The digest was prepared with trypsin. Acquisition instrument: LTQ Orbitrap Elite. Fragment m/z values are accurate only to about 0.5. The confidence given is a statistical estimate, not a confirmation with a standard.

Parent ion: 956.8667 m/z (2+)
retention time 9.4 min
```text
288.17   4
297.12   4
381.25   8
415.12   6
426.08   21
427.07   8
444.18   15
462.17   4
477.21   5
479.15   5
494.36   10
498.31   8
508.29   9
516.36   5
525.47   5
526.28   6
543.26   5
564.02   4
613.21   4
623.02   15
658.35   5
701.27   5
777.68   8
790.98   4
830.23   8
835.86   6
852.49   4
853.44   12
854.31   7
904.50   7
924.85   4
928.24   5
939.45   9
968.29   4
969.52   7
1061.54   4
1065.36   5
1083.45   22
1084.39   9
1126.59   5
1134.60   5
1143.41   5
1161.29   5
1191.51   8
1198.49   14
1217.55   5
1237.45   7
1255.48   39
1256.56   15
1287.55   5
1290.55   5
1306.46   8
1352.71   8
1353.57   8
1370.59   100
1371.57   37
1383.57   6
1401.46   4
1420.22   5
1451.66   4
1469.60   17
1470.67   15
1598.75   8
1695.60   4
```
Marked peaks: 494.36: y4; 853.44: y7; 968.29: y8; 1083.45: y9; 1198.49: y10; 1255.48: y11; 1370.59: y12; 1469.60: y13; 1598.75: y14; 444.18: b4; 543.26: b5; 658.35: b6; 830.23: b8; 1290.55: b12; 1695.60: b15; 477.21: y4-17; 1065.36: y9-18; 1237.45: y11-18; 1451.66: y13-18; 297.12: b3-18; 426.08: b4-18; 526.28: b5-17; 1143.41: b11-18; 1401.46: b13-18; 427.07: b4-18 isotope; 854.31: y7 isotope; 1084.39: y9 isotope; 1256.56: y11 isotope; 1371.57: y12 isotope; 1470.67: y13 isotope
Match: ENAEVDGDDDTEEM[Oxidation]EAK [0.99]
Mods: oxidation on M14; Chemical formula: C73H113N19O39S; Theoretical neutral mass: 1911.7164 Da; Precursor error: +1.3 ppm; Residues the ladder does not order: E1-A3, T11-E12, M14-E15, A16-K17